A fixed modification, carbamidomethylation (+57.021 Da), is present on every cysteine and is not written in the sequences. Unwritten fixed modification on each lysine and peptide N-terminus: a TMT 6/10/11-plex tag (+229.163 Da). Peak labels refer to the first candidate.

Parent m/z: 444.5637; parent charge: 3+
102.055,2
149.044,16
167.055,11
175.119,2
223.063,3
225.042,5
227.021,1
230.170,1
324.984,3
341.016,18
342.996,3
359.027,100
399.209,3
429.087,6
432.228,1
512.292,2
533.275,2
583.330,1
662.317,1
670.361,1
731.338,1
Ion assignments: y1 = 175.12, y3 = 399.21, y4 = 512.29, y5 = 583.33, y6 = 670.36, b2 = 432.23, b3 = 533.28, b4 = 662.32, b5-H2O = 731.34, imm(E) = 102.06, intact tag = 230.17
Best candidate: SDTESALSHR
Assignment confidence: fairly high, 90%
Competing matches: none found
Molecular formula: C51[13C]4H91N16[15N]O21; Bonds covered: 7 of 9; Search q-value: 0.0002; Residues whose order the peaks leave open: S1-D2, S8-H9

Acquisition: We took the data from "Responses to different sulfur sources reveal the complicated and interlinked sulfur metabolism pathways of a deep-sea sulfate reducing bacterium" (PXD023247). Sample origin: Oceanidesulfovibrio marinus. Sample details: run type: fraction series; strain: CS1; material: cells. Protease for the digest: trypsin. Setup: Q Exactive Plus, HCD.